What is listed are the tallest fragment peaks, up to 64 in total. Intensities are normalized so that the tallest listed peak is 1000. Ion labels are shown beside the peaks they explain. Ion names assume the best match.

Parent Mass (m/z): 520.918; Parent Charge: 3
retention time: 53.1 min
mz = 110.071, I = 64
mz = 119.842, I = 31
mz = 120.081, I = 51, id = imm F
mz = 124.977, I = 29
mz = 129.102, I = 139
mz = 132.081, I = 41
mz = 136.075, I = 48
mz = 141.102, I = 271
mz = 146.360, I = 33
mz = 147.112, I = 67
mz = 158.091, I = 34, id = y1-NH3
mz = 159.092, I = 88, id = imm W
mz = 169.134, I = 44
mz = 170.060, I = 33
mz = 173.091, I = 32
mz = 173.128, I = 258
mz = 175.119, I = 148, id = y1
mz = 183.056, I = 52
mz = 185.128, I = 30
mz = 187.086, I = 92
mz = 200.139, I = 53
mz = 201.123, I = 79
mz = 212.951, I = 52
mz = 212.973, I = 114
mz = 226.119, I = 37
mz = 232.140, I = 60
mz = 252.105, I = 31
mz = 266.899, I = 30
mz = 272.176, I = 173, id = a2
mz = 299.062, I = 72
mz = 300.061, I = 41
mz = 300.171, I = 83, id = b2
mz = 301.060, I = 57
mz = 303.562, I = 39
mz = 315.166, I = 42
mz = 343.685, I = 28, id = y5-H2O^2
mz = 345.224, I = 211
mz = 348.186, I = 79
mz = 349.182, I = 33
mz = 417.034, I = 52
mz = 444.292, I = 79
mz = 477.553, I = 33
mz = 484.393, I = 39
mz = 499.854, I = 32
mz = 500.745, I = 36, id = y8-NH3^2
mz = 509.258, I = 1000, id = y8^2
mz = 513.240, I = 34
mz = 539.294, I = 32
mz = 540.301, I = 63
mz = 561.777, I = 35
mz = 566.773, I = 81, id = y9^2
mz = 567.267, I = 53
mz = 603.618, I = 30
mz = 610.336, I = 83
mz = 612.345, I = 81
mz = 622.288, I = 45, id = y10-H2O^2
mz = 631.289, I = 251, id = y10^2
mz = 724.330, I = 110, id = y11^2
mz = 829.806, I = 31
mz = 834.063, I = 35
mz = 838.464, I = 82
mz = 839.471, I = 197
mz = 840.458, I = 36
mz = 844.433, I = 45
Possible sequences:
1. LWEDPSEFRPER, 0.90
PTMs: none
Matched intensity: 39%
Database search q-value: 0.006
Source protein: Cytochrome P450 1A (CYP1A1, F1MM10)
Protein positions: 424-435

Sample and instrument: Sample: Bos taurus. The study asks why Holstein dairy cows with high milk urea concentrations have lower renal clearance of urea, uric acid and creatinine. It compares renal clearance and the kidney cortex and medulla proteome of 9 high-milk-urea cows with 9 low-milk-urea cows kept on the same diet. Protease: trypsin. Tandem mass spectra were obtained on Q Exactive HF.